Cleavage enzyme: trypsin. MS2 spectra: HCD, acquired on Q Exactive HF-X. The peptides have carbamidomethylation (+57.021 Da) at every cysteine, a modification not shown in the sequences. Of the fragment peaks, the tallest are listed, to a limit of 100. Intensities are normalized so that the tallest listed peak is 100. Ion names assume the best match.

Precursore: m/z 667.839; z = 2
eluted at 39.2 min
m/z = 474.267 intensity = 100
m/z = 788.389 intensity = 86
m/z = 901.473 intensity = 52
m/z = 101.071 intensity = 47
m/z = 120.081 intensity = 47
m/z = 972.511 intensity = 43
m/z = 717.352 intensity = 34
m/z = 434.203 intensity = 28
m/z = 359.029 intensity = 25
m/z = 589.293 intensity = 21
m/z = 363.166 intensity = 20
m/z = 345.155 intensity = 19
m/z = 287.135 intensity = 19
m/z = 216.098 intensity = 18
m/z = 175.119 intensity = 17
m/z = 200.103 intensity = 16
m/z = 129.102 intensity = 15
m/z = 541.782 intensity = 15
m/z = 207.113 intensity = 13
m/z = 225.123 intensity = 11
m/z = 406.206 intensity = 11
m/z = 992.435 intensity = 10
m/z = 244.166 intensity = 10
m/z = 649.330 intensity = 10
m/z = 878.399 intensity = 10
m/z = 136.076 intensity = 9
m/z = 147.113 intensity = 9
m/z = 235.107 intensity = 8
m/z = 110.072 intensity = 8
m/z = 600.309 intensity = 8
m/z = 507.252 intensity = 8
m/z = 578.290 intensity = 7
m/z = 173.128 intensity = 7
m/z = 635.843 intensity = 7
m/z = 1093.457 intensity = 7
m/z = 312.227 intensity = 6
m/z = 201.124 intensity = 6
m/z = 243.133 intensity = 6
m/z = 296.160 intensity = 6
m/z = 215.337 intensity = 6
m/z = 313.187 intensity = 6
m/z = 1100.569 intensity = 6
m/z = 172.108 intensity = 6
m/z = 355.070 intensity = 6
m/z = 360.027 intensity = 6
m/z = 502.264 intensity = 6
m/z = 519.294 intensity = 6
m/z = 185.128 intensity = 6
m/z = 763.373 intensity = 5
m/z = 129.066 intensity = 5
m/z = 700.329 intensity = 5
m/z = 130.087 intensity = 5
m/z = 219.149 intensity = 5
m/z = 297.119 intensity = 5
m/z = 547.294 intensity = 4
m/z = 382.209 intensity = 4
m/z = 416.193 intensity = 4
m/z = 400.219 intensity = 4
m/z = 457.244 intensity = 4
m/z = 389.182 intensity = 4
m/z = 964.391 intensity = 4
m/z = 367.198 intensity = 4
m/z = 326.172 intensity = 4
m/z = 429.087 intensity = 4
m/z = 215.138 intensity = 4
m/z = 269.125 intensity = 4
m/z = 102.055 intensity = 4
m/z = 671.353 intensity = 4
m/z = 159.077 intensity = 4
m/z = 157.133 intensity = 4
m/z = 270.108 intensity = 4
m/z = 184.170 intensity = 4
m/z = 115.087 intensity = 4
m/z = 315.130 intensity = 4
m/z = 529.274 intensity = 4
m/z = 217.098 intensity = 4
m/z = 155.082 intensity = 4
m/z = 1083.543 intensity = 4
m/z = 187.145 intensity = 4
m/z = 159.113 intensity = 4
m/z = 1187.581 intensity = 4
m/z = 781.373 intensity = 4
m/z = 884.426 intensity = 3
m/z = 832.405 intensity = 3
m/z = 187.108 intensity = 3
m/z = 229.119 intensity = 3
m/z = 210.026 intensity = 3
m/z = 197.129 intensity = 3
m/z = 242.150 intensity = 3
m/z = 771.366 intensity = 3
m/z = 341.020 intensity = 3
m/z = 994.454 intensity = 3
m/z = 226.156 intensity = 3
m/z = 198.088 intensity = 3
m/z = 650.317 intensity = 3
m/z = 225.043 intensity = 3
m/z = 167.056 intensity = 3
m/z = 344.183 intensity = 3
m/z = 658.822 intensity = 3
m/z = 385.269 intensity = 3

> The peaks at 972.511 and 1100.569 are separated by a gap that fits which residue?
The residue mass of glutamine (Q) is 128.059, which matches the gap of 128.058.

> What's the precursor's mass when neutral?
Applying (m/z − 1.00728) × 2 yields 1333.663 Da.

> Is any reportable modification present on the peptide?
Negative.

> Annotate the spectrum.
175.119 → y1+
474.267 → y4+
589.293 → y5+
717.352 → y6+
788.389 → y7+
901.473 → y8+
972.511 → y9+
1100.569 → y10+
235.107 → b2+
363.166 → b3+
434.203 → b4+
457.244 → y4-NH3+
700.329 → y6-NH3+
771.366 → y7-NH3+
1083.543 → y10-NH3+
541.782 → y10-H2O++
217.098 → b2-H2O+
345.155 → b3-H2O+
416.193 → b4-H2O+
529.274 → b5-H2O+
600.309 → b6-H2O+
207.113 → a2+
406.206 → a4+
157.133 → int(AL-CO)
172.108 → int(QA-CO)
185.128 → int(AL)
198.088 → int(SQ-H2O)
200.103 → int(QA)
216.098 → int(SQ)
269.125 → int(SQA-H2O)
287.135 → int(SQA)
313.187 → int(QAL)
315.130 → int(AQD)
400.219 → int(SQAL)
101.071 → immonium Q
120.081 → immonium F

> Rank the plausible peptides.
#1 FSQALAQDPTTR - 99%

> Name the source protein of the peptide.
Photosystem I P700 chlorophyll a apoprotein A2 (psaB, D1J7A4), residues 8 to 19.